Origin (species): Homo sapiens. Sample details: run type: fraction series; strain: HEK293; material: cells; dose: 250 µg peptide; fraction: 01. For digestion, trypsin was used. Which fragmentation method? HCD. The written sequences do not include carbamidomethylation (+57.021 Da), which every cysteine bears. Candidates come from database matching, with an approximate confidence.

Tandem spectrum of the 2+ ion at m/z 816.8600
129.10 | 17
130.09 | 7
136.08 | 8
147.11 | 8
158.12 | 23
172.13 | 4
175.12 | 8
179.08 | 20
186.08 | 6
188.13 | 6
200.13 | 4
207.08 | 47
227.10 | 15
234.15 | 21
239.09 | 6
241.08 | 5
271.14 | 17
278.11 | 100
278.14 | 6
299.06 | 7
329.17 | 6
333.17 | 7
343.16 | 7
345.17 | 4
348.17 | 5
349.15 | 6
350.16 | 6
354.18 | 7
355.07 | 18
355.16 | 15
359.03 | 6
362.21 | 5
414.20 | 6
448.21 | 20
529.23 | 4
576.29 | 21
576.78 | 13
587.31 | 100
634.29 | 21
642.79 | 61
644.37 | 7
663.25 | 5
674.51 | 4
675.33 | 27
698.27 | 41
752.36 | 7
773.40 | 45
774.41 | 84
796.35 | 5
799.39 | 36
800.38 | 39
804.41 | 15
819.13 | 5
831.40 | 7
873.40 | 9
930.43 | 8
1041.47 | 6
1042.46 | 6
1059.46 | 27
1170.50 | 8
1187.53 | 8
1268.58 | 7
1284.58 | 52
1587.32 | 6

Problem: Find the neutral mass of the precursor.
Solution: The value is 1631.705 Da, the product of (m/z − 1.00728) and 2.

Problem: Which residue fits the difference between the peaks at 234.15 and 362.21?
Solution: Gap 128.06: glutamine (Q), residue mass 128.06.

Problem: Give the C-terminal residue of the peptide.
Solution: Lysine (K)

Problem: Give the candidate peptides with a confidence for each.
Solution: (carb)-YAAPEQNNDPQQSK
Match probability: 98%

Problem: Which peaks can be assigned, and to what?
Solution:
- 147.11: y1+ +K
- 234.15: y2+ +S
- 362.21: y3+ +Q
- 587.31: y5+ +PQ
- 930.43: y8+ +NND
- 1187.53: y10+ +EQ
- 1284.58: y11+ +P
- 642.79: y11++
- 207.08: b1+ +(carb)-Y
- 278.11: b2+ +A
- 349.15: b3+ +A
- 129.10: y1-H2O+
- 130.09: y1-NH3+
- 1041.47: y9-NH3+
- 1170.50: y10-NH3+
- 634.29: y11-NH3++
- 179.08: a1+
- 227.10: internal-PE
- 354.18: internal-PQQ
- 355.16: internal-PEQ
- 698.27: internal-PEQNND
- 136.08: immonium Y

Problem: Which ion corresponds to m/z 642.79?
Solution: The m/z 642.79 peak is y11++, meaning the last 11 residues (PEQNNDPQQSK), charge 2+.